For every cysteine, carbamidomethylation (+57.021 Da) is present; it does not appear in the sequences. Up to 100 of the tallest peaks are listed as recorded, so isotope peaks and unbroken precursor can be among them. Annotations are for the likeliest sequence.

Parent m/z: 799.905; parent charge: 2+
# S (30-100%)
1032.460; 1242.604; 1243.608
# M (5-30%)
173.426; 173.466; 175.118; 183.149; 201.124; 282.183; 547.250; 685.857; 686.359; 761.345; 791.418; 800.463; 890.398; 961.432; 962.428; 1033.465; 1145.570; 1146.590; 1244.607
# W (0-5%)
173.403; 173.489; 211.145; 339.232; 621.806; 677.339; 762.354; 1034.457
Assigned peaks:
y1 175.118
y4 547.250
y6 761.345
y7 890.398
y8 961.432
y9 1032.460
y10 1145.570
y11 1242.604
y11 2+ 621.806
y12 2+ 685.857
y12-NH3 2+ 677.339
a2 201.124
int(PI-CO) 183.149
int(PI) 211.145
int(PIA) 282.183
y12 2+ 13C 686.359
y6 13C 762.354
y8 13C 962.428
y9 13C 1033.465
y11 13C 1243.608
y11 13C2 1244.607
Sequence: EVKPIAAEVDENER
How sure: 99%
Next best: none
PTMs: none; Chemical formula: C67H111N19O26; Matched intensity: 84%; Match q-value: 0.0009; Species: Fusobacterium nucleatum; Neutral mass: 1597.795 Da; Residues whose order the peaks leave open: E1-V2, V9-D10, E11-E13

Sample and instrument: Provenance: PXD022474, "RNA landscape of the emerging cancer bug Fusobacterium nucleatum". The specimen is from Fusobacterium nucleatum subsp. nucleatum ATCC 23726. Sample details: strain: ATCC 23726. The sample was digested using trypsin. Mass spectrometer: Orbitrap Fusion. Fragmentation method: HCD.